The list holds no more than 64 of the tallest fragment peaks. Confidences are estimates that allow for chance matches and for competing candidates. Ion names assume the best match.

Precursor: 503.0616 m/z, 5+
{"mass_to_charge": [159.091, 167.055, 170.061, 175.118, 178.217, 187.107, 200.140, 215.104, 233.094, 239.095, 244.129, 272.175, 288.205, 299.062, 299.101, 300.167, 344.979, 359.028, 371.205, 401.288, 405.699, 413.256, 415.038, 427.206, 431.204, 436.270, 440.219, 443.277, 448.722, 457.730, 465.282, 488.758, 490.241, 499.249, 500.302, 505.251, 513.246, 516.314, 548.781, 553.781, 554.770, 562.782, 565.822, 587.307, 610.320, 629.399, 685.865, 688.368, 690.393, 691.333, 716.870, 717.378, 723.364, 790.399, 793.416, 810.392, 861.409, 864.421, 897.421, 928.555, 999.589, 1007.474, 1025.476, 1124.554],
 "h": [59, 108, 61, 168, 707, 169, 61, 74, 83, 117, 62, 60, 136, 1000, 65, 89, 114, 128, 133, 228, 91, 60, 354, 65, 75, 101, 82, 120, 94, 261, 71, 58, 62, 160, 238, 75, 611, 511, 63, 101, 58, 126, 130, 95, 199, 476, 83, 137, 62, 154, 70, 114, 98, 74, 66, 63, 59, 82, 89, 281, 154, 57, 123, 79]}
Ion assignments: {"175.118": "y1", "288.205": "y2", "401.288": "y3", "516.314": "y4", "629.399": "y5", "436.270": "y6^2+", "928.555": "y7", "999.589": "y8", "500.302": "y8^2+", "565.822": "y9^2+", "723.364": "b6", "810.392": "b7", "405.699": "b7^2+", "897.421": "b8", "1025.476": "b9", "513.246": "b9^2+", "1124.554": "b10", "562.782": "b10^2+", "691.333": "b12^2+", "685.865": "y11-NH3^2+", "1007.474": "b9-H2O", "553.781": "b10-H2O^2+", "300.167": "int. GK(+114.04)", "371.205": "int. AGK(+114.04)"}
Best match: ATHYHLSSQVQEMAGK(+114.04)IDLLR, probability 0.99
Modifications: a diglycine remnant of ubiquitin on K16 | Chemical formula: C108H175N33O34S | Calculated monoisotopic mass: 2510.2700 Da | Precursor mass error: +0.6 ppm | Share of listed intensity explained: 44% | Backbone bonds with an ion: 14 of 20 | Protein match: E3 ubiquitin-protein ligase RNF213 (RNF213, Q63HN8) | Residues: 1208-1228 | Measured neutral mass: 2510.272 Da | Order not fixed by the main ion series: A1-L6, Q11-E12

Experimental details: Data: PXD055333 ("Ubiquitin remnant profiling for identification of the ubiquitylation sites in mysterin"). Organism: Homo sapiens. The peptides come from proteins digested with trypsin. Setup: Orbitrap Fusion Lumos, HCD.